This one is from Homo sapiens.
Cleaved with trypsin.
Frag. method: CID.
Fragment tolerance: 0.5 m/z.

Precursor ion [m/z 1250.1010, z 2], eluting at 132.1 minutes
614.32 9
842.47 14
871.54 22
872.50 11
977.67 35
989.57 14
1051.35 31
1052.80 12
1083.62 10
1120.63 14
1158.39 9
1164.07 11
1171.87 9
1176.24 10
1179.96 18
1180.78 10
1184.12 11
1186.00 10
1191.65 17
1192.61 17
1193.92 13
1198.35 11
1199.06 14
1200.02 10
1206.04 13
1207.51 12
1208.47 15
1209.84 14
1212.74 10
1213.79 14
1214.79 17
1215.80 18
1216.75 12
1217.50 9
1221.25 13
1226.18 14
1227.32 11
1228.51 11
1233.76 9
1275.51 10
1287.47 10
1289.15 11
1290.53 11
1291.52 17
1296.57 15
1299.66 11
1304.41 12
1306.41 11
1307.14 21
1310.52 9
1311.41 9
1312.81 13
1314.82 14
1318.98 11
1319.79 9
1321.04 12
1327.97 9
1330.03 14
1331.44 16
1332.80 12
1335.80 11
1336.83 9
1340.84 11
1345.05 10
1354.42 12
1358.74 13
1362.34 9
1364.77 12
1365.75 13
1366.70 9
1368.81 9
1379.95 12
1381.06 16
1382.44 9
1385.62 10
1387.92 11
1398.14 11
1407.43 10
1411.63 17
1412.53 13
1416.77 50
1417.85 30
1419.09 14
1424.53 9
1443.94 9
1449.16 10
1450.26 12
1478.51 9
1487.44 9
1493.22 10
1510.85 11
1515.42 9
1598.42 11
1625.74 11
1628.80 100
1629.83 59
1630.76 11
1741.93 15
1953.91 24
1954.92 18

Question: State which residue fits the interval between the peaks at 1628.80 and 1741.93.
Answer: Observed difference: 113.13. Matching residue: leucine or isoleucine (L/I). Residue mass: 113.08.

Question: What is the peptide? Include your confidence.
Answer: LAVDFPDLPDPQAMFDIEYFR (high)

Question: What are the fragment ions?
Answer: y4 614.32 | y6 842.47 | b8 871.54 | b8+i 872.50 | y16^2 977.67 | y7 989.57 | y17^2 1051.35 | b10 1083.62 | y8 1120.63 | y9 1191.65 | y11 1416.77 | y11+i 1417.85 | b14 1510.85 | y13 1628.80 | y13+i 1629.83 | y14 1741.93 | y16 1953.91 | y16+i 1954.92

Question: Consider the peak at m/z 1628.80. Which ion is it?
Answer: The ion at m/z 1628.80 is y13, corresponding to the last 13 residues (PDPQAMFDIEYFR), charge 1+.

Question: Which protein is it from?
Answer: NAD-dependent protein deacetylase sirtuin-1 (SIRT1, Q96EB6), residues 283 to 303.

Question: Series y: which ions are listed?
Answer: y4, y6, y7, y8, y9, y11, y13, y14, y16 and y17.